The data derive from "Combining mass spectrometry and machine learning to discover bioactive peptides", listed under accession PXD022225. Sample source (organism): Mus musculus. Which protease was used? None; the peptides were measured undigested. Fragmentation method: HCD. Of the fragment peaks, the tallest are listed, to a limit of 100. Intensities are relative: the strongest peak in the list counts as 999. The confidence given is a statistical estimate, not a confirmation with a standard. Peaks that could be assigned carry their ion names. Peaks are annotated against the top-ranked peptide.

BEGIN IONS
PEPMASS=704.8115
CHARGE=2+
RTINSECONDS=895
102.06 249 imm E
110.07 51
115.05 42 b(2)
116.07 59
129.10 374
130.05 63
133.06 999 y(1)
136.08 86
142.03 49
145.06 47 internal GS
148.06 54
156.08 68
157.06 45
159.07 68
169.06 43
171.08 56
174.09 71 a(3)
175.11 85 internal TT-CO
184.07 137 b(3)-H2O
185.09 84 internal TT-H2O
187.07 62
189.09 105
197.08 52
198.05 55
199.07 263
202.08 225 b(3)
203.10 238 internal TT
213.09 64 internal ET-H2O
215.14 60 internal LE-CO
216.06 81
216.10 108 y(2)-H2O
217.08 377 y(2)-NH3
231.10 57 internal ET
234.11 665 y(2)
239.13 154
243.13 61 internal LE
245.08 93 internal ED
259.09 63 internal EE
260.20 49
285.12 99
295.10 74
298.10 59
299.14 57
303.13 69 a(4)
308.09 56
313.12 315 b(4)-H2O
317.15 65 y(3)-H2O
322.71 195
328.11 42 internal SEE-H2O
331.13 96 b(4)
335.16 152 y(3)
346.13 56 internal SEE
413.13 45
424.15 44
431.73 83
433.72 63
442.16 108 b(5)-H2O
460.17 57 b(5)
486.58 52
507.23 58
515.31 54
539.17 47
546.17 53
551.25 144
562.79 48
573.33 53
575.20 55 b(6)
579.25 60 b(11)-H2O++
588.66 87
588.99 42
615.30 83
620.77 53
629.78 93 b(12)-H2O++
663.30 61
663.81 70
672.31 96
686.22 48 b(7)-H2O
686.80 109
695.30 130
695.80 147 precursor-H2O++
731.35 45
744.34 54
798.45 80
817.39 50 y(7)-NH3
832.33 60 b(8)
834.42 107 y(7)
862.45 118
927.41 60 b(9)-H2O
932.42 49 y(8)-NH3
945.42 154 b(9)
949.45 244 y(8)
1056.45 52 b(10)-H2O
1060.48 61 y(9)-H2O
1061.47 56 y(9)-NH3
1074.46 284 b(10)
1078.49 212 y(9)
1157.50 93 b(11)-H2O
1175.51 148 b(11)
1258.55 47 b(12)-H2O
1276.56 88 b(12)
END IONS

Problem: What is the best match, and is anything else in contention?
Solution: GGSEEDEKLETTN (near certain)

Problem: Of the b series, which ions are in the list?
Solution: b2, b3, b4, b5, b6, b8, b9, b10, b11 and b12.

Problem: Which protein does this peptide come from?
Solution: Transmembrane protein 65 (Tmem65, Q4VAE3), residues 222 to 234.

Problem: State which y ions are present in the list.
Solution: y1, y2, y3, y7, y8 and y9.